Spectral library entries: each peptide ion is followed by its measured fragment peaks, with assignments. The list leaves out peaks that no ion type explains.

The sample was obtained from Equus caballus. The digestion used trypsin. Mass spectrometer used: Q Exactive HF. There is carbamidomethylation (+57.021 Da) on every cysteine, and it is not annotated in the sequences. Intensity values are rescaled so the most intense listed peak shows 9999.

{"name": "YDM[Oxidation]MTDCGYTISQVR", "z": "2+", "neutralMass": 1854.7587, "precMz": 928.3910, "peaks": {"136.076": [3213, "Imm-Y"], "175.120": [2055, "y1"], "426.134": [9491, "b3"], "489.279": [4395, "y4"], "703.410": [5053, "y6"], "923.493": [3905, "y8"], "1083.522": [9999, "y9"], "1198.552": [3916, "y10"], "1299.599": [3450, "y11"]}}
Confidence: 95%

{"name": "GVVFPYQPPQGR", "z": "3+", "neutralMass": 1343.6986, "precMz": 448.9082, "peaks": {"136.076": [9999, "Imm-Y"], "157.098": [2947, "b2"], "175.120": [4801, "y1"], "256.165": [1089, "b3"], "440.227": [697, "y4-NH3"], "457.252": [3109, "y4"], "500.290": [601, "b5"], "554.306": [9506, "y5"]}}
Confidence: 98%